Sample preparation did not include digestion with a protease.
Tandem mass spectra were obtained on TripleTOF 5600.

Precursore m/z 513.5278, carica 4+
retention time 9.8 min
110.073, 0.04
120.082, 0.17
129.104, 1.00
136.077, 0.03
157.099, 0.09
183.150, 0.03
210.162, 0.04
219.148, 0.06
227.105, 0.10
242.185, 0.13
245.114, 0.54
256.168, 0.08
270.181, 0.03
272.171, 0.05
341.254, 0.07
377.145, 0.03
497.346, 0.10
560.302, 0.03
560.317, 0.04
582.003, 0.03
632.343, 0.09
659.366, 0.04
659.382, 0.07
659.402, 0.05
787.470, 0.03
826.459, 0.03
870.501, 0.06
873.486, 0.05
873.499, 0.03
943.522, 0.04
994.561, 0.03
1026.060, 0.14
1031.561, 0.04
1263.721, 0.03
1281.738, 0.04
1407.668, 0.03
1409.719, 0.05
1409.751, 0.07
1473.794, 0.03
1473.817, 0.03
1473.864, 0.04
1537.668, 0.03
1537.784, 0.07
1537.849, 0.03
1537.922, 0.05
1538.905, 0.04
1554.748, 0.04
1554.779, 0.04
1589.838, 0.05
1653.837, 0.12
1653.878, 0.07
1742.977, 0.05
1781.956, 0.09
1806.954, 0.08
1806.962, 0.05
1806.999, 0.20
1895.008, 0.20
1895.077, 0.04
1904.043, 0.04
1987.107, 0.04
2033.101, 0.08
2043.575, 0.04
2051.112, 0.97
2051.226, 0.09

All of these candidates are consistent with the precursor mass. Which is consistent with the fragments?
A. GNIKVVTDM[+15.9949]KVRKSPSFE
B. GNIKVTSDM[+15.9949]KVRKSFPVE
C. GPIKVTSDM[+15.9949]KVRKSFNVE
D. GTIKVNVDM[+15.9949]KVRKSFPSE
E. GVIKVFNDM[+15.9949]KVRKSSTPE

E; GVIKVFNDM[+15.9949]KVRKSSTPE.

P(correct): 99%
What each peak is:
| m/z | ion |
|---|---|
| 120.082 | immonium F |
| 129.104 | a(2) |
| 157.099 | b(2) |
| 227.105 | y(2)-H2O |
| 242.185 | a(3) |
| 245.114 | y(2) |
| 270.181 | b(3) |
| 341.254 | VIK internal |
| 377.145 | FND internal |
| 497.346 | b(5) |
| 632.343 | y(16)³⁺ |
| 873.486 | b(8) |
| 943.522 | b(17)-H2O²⁺ |
| 1026.060 | precursor²⁺ |
| 1407.668 | y(12) |
| 1554.748 | y(13) |
| 1589.838 | y(14)-CH4SO |
| 1653.837 | y(14) |
| 1742.977 | b(16)-CH4SO |
| 1781.956 | y(15) |
| 1806.999 | b(16) |
| 1895.008 | y(16) |
| 1904.043 | b(17) |
| 2051.112 | precursor |